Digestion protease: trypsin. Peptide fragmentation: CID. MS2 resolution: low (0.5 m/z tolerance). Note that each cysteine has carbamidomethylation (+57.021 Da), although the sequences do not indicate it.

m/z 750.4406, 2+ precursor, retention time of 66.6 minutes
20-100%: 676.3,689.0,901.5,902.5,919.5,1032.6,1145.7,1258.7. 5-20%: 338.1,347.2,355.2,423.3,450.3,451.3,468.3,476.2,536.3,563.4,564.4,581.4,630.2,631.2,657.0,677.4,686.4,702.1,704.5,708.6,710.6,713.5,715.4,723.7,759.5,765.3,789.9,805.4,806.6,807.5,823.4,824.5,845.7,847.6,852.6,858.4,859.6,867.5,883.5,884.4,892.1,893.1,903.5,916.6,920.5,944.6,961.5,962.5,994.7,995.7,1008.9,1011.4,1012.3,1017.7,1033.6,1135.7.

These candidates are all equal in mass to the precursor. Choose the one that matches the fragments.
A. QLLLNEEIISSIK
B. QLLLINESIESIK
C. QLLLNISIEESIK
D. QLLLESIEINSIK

Result: B, QLLLINESIESIK. Matched b and y fragment ions: 9 for A, 14 for B, 10 for C and 9 for D.

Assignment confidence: 0.99
Ions assigned:
- 347.2: y3
- 476.2: y4
- 676.3: y6
- 805.4: y7
- 919.5: y8
- 1032.6: y9
- 1145.7: y10
- 1258.7: y11
- 630.2: y11^2
- 686.4: y12^2
- 355.2: b3
- 468.3: b4
- 581.4: b5
- 901.5: y8-H2O
- 902.5: y8-NH3
- 338.1: b3-NH3
- 450.3: b4-H2O
- 451.3: b4-NH3
- 563.4: b5-H2O
- 807.5: b7-NH3
- 1135.7: b10-H2O
- 883.5: a8
- 806.6: y7 isotope
- 903.5: y8-NH3 isotope
- 920.5: y8 isotope
- 1033.6: y9 isotope